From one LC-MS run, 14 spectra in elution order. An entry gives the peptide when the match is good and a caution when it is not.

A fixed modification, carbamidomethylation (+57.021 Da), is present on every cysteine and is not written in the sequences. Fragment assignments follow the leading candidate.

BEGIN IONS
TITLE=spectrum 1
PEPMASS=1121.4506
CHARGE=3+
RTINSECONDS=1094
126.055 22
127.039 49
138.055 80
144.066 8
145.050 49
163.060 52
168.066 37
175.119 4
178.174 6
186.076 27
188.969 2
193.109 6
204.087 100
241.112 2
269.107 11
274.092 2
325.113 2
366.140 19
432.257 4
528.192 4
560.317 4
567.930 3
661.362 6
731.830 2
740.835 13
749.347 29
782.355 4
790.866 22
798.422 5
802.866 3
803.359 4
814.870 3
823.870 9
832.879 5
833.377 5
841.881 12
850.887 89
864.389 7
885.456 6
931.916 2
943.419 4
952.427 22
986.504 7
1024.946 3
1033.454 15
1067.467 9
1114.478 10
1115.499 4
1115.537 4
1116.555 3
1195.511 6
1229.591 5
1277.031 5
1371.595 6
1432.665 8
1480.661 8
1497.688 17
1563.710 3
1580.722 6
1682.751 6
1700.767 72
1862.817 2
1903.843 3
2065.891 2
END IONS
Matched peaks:
175.119,y1 +R
432.257,y4 +GSL
560.317,y5 +Q
661.362,y6 +T
798.422,y7 +H
885.456,y8 +S
986.504,y9 +T
1115.537,y10 +E
1229.591,y11 +N
269.107,b2 +HM
241.112,a2
138.055,HexNAc fragment
144.066,HexNAc fragment
168.066,HexNAc-2H2O
186.076,HexNAc-H2O
204.087,HexNAc
366.140,HexHexNAc
528.192,Hex2HexNAc
749.347,Y0++
850.887,Y1++
952.427,Y2++
1033.454,Y3++
1114.478,Y4++
1195.511,Y5++
1497.688,Y0
1700.767,Y1
1903.843,Y2
2065.891,Y3
Match: HMNETSHTQGSLR with an N-glycan of about 1865 Da, composition not settled (90%)

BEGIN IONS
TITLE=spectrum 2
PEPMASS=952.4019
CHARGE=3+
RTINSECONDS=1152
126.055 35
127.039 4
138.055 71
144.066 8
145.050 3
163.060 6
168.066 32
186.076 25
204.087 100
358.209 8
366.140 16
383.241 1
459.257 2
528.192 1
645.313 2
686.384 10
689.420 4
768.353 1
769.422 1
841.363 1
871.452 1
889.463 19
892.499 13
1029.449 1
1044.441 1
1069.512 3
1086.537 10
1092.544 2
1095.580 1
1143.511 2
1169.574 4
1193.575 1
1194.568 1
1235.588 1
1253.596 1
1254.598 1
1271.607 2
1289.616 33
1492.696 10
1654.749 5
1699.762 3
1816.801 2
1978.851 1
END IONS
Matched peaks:
383.241,y3 +HVK
841.363,b8
138.055,HexNAc fragment
144.066,HexNAc fragment
168.066,HexNAc-2H2O
186.076,HexNAc-H2O
204.087,HexNAc
366.140,HexHexNAc
528.192,Hex2HexNAc
645.313,Y1++
1086.537,Y0
1289.616,Y1
1492.696,Y2
1654.749,Y3
1816.801,Y4
1978.851,Y5
Match: TLNCSGAHVK carrying about 1769 Da of N-glycan of unsettled composition (90%)

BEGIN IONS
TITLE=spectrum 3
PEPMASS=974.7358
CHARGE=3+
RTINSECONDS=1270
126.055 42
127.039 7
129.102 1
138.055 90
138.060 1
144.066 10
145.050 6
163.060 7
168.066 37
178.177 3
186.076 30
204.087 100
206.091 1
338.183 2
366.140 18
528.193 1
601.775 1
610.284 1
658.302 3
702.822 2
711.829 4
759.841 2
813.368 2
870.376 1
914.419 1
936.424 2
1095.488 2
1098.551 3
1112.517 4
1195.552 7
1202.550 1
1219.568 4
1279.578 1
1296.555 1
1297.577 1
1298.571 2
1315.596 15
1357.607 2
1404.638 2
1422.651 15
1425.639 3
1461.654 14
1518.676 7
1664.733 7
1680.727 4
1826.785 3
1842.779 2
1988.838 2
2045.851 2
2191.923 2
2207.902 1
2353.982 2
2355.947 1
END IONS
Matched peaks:
338.183,y2 +YR
870.376,y7
138.055,HexNAc fragment
144.066,HexNAc fragment
168.066,HexNAc-2H2O
186.076,HexNAc-H2O
204.087,HexNAc
366.140,HexHexNAc
528.193,Hex2HexNAc
658.302,Y1++
759.841,Y2++
1112.517,Y0
1315.596,Y1
1461.654,Y1+Fuc
1518.676,Y2
1664.733,Y2+Fuc
1680.727,Y3
1842.779,Y4
Match: KN[Glycan:HexNAc5Hex4Fuc1]ASNMEYR (90%)
Stretches of unproven order: K1-N2, A3-E7, Y8-R9

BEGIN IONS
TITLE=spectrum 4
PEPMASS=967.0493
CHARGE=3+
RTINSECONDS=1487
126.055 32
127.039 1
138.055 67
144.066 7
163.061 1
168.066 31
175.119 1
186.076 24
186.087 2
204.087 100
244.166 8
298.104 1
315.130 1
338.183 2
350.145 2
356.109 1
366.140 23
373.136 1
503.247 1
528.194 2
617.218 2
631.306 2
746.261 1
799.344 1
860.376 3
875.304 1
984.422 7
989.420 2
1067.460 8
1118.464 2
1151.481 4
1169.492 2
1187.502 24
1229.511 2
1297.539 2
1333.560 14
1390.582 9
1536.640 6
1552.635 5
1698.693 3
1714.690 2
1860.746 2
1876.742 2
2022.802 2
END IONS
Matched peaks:
175.119,y1 +R
338.183,y2 +Y
799.344,y6
186.087,b2 +NA
138.055,HexNAc fragment
144.066,HexNAc fragment
168.066,HexNAc-2H2O
186.076,HexNAc-H2O
204.087,HexNAc
366.140,HexHexNAc
528.194,Hex2HexNAc
984.422,Y0
1187.502,Y1
1333.560,Y1+Fuc
1390.582,Y2
1536.640,Y2+Fuc
1552.635,Y3
1714.690,Y4
1876.742,Y5
Match: NASNMEYR carrying about 1915 Da of N-glycan of unsettled composition (90%)

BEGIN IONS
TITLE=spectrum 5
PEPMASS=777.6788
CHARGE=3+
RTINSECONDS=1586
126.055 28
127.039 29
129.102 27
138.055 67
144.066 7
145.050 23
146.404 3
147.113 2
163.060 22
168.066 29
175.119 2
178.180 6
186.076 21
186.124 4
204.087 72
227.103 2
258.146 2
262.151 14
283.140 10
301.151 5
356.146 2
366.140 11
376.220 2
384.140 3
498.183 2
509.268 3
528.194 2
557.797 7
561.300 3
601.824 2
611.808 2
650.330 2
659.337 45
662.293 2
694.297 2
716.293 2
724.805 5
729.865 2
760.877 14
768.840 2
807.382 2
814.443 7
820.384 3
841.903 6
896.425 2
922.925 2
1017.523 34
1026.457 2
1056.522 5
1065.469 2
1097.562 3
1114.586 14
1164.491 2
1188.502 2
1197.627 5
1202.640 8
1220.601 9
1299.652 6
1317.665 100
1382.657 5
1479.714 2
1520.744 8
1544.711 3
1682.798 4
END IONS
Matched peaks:
175.119,y1 +R
262.151,y2 +S
814.443,y7
301.151,b3 +DGK
283.140,b3-H2O
138.055,HexNAc fragment
144.066,HexNAc fragment
168.066,HexNAc-2H2O
186.076,HexNAc-H2O
204.087,HexNAc
366.140,HexHexNAc
528.194,Hex2HexNAc
557.797,Y0++
659.337,Y1++
760.877,Y2++
841.903,Y3++
922.925,Y4++
1114.586,Y0
1317.665,Y1
1520.744,Y2
1682.798,Y3
186.124,int GK
Match: DGKPLLN[Glycan:HexNAc2Hex5]DSR (90%)
Stretches of unproven order: D1-K3, P4-D8

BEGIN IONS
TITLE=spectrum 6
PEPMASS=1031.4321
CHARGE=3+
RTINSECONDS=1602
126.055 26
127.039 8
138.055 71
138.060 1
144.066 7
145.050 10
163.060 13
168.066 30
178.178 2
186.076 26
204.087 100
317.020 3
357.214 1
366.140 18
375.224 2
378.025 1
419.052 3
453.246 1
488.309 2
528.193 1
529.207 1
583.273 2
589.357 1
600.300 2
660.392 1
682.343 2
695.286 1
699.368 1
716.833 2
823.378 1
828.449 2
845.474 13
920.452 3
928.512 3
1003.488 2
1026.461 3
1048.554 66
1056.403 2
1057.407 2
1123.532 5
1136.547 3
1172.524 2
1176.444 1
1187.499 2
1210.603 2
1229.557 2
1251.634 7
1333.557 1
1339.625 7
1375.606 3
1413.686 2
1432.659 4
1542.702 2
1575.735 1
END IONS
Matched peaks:
375.224,y3 +EVK
488.309,y4 +I
589.357,y5 +T
660.392,y6 +A
600.300,b6
699.368,b7 +V
357.214,y3-H2O
453.246,b5-H2O
583.273,b6-NH3
682.343,b7-NH3
138.055,HexNAc fragment
144.066,HexNAc fragment
168.066,HexNAc-2H2O
186.076,HexNAc-H2O
204.087,HexNAc
366.140,HexHexNAc
528.193,Hex2HexNAc
845.474,Y0
1048.554,Y1
1251.634,Y2
1413.686,Y3
1575.735,Y4
Match: ANATIEVK, glycosylated (about 2247 Da of glycan, composition uncertain) (90%)

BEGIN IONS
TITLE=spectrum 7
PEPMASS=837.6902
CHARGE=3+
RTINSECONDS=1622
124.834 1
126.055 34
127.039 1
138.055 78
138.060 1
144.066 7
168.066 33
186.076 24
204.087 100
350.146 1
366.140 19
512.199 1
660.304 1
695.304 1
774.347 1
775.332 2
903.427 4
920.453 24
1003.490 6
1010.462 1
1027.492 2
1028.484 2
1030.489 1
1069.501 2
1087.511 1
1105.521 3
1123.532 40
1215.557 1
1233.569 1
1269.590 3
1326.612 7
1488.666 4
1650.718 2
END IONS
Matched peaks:
660.304,b6
774.347,b7 +N
138.055,HexNAc fragment
144.066,HexNAc fragment
168.066,HexNAc-2H2O
186.076,HexNAc-H2O
204.087,HexNAc
366.140,HexHexNAc
512.199,HexHexNAcFuc
920.453,Y0
1123.532,Y1
1269.590,Y1+Fuc
1326.612,Y2
1488.666,Y3
1650.718,Y4
Match: LSVECANK carrying about 1591 Da of N-glycan of unsettled composition (90%)

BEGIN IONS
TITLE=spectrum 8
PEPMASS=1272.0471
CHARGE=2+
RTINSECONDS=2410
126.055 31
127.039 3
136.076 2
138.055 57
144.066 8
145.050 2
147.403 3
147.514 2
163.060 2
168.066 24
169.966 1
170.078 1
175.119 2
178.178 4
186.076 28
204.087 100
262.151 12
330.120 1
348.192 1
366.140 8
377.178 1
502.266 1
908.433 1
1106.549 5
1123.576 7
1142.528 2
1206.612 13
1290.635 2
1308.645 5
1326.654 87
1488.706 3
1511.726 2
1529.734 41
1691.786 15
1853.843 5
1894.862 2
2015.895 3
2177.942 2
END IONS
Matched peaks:
175.119,y1 +R
262.151,y2 +S
377.178,y3 +D
348.192,b3 +LAY
502.266,b5-H2O
138.055,HexNAc fragment
144.066,HexNAc fragment
168.066,HexNAc-2H2O
186.076,HexNAc-H2O
204.087,HexNAc
366.140,HexHexNAc
1123.576,Y0
1326.654,Y1
1529.734,Y2
1691.786,Y3
1853.843,Y4
2015.895,Y5
136.076,imm Y
Match: LAYATIN[Glycan:HexNAc3Hex5]DSR (90%)
Stretches of unproven order: L1-Y3, A4-N7

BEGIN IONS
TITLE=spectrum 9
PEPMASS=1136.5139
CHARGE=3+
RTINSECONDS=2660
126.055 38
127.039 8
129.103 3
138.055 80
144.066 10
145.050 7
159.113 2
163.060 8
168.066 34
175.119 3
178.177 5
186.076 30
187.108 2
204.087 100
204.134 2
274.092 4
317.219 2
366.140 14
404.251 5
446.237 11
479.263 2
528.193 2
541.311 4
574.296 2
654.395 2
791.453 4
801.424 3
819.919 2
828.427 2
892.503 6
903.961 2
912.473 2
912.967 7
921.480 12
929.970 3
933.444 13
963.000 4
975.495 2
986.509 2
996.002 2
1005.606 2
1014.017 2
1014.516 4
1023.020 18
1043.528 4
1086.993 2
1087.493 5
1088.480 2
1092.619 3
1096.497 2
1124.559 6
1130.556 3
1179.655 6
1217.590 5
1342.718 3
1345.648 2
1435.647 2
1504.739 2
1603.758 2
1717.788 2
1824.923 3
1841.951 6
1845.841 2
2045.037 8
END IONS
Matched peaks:
204.134,y2 +GK
317.219,y3 +I
159.113,y3++
404.251,y4 +S
541.311,y5 +H
654.395,y6 +L
791.453,y7 +H
892.503,y8 +T
1092.619,y10 +SI
1179.655,y11 +S
1342.718,y12 +Y
828.427,y15++ +AQN
187.108,b2 +SV
819.919,b15++
129.103,y1-H2O
138.055,HexNAc fragment
144.066,HexNAc fragment
168.066,HexNAc-2H2O
186.076,HexNAc-H2O
204.087,HexNAc
366.140,HexHexNAc
528.193,Hex2HexNAc
921.480,Y0++
1023.020,Y1++
1124.559,Y2++
1841.951,Y0
2045.037,Y1
Match: SVAQNYSSITHLHSIGK plus an N-glycan near 1566 Da; its composition is open (90%)

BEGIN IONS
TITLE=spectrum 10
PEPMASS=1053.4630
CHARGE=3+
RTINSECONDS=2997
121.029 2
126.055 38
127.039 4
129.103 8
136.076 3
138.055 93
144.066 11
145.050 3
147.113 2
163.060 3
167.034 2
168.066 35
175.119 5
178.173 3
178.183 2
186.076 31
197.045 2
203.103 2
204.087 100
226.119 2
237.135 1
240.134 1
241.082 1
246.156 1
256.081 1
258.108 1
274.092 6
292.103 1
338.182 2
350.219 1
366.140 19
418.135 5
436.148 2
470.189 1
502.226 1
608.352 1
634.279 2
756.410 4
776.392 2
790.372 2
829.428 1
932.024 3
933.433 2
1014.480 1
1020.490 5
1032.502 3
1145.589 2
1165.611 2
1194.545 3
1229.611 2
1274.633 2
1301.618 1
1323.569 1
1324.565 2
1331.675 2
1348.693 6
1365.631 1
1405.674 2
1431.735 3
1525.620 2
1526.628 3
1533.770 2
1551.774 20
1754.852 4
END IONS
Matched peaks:
147.113,y1 +K
756.410,y6
829.428,b7
129.103,y1-H2O
1229.611,y10-H2O
138.055,HexNAc fragment
144.066,HexNAc fragment
168.066,HexNAc-2H2O
186.076,HexNAc-H2O
204.087,HexNAc
366.140,HexHexNAc
776.392,Y1++
1348.693,Y0
1551.774,Y1
1754.852,Y2
237.135,int HV
350.219,int LHV
136.076,imm Y
Match: TNYTLHVIEMK, glycosylated (about 1810 Da of glycan, composition uncertain) (90%)

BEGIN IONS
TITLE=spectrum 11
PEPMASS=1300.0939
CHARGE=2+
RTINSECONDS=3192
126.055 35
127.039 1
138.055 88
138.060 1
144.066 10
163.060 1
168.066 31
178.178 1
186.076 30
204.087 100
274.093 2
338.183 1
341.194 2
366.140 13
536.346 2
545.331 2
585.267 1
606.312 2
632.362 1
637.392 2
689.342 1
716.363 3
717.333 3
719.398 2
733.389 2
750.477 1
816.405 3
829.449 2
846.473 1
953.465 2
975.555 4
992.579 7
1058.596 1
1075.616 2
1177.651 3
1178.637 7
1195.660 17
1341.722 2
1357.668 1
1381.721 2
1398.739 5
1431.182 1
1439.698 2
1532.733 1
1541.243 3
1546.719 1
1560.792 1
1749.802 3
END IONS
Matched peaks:
536.346,y4
637.392,y5 +T
750.477,y6 +I
733.389,b6
846.473,b7 +L
338.183,b3-H2O
716.363,b6-NH3
829.449,b7-NH3
138.055,HexNAc fragment
144.066,HexNAc fragment
168.066,HexNAc-2H2O
186.076,HexNAc-H2O
204.087,HexNAc
366.140,HexHexNAc
992.579,Y0
1195.660,Y1
1341.722,Y1+Fuc
1398.739,Y2
1560.792,Y3
Match: QN[Glycan:HexNAc4Hex4Fuc1]ITYLLK (90%)
Stretches of unproven order: Q1-N2, Y5-L6

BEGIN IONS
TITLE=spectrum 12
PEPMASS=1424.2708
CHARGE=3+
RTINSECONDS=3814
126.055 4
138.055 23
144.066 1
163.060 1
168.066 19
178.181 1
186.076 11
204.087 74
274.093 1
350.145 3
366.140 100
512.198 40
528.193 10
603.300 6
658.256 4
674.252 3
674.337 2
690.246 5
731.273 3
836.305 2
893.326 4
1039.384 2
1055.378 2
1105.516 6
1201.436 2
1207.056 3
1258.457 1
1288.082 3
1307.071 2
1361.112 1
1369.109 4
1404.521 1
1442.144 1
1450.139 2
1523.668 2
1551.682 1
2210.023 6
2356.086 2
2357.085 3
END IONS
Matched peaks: none made
Match: not identified

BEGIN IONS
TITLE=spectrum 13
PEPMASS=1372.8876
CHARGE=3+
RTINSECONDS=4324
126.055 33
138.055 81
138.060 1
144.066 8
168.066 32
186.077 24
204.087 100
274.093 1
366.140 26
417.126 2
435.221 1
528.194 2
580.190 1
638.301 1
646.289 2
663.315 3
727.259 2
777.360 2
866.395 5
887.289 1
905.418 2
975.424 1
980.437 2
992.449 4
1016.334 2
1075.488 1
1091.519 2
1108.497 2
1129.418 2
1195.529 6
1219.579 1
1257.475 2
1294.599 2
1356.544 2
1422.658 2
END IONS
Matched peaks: none made
Match: no peptide assigned

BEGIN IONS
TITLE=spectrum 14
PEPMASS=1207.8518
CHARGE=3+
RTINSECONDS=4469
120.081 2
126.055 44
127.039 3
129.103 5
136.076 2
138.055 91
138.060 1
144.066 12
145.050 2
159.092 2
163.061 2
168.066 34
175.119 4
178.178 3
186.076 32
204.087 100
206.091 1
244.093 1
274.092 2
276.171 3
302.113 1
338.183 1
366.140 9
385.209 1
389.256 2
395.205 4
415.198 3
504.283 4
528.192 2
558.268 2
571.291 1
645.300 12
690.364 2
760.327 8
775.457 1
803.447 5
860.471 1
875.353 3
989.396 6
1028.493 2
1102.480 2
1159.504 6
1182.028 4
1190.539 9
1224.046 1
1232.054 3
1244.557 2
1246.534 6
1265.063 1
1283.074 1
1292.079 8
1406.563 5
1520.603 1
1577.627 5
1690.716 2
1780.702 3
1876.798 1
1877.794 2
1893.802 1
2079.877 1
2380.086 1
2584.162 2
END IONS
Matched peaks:
175.119,y1 +R
338.183,y2 +Y
395.205,y3 +G
558.268,y4 +Y
645.300,y5 +S
760.327,y6 +D
875.353,y7 +D
989.396,y8 +N
1102.480,y9 +L
1159.504,y10 +G
1246.534,y11 +S
1406.563,y12 +C
1520.603,y13 +N
1577.627,y14 +G
1690.716,y15 +L
1876.798,y16 +W
276.171,b2 +FK
389.256,b3 +L
504.283,b4 +D
690.364,b5 +W
803.447,b6 +L
860.471,b7 +G
775.457,a6
138.055,HexNAc fragment
144.066,HexNAc fragment
168.066,HexNAc-2H2O
186.076,HexNAc-H2O
204.087,HexNAc
366.140,HexHexNAc
528.192,Hex2HexNAc
1190.539,Y0++
1292.079,Y1++
2380.086,Y0
302.113,int DW
415.198,int LDW
120.081,imm F
136.076,imm Y
159.092,imm W
1877.794,y16 M+1
Match: FKLDWLGNCSGLNDDSYGYR carrying about 1241 Da of N-glycan of unsettled composition (90%)

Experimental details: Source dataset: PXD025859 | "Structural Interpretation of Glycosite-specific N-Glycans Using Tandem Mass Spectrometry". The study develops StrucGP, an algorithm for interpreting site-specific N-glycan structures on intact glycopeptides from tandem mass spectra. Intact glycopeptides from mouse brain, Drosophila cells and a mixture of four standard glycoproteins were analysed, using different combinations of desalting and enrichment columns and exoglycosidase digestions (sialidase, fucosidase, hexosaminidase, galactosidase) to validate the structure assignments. Sample conditions: organism: Mus musculus; material: brain; treatment: untreated; extract: MAX glycopeptide enrichment. The peptides come from proteins digested with trypsin. Instrument used: Orbitrap Fusion Lumos. Fragmentation used: HCD.